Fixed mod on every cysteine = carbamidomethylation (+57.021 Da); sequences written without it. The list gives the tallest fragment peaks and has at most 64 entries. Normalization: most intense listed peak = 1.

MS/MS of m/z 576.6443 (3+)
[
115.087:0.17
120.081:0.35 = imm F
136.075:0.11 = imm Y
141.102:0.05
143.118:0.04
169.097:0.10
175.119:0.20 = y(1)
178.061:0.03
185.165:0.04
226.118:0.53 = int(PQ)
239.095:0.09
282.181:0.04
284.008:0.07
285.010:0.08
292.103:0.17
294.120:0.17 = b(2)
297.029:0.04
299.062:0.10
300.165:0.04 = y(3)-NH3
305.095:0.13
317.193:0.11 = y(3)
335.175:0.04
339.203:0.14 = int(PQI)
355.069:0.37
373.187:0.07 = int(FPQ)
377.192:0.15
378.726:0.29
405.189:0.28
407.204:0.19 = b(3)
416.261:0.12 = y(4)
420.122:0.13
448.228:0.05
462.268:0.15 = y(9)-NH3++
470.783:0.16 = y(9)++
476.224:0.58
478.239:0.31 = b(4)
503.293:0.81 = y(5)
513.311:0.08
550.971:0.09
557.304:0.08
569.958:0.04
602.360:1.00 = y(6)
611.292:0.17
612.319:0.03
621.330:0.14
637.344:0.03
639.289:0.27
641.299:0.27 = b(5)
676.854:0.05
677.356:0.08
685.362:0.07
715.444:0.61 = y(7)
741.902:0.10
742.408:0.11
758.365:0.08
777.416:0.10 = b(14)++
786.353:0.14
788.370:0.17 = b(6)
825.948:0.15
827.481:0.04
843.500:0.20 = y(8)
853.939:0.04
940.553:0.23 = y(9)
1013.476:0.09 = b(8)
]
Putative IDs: {"[Acetyl]-HNIAYFPQIVSVAAR": 0.99}
Chemical formula: C80H122N22O21; Error: -2.6 ppm; Matched intensity: 56%; Protein match: Isochorismatase domain-containing protein 2 (ISOC2, Q96AB3); Organism: Homo sapiens; Observed mass: 1726.911 Da; Order not shown by the fragments: H1-N2

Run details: organism=Homo sapiens. Proteolysis: trypsin. These are HCD spectra.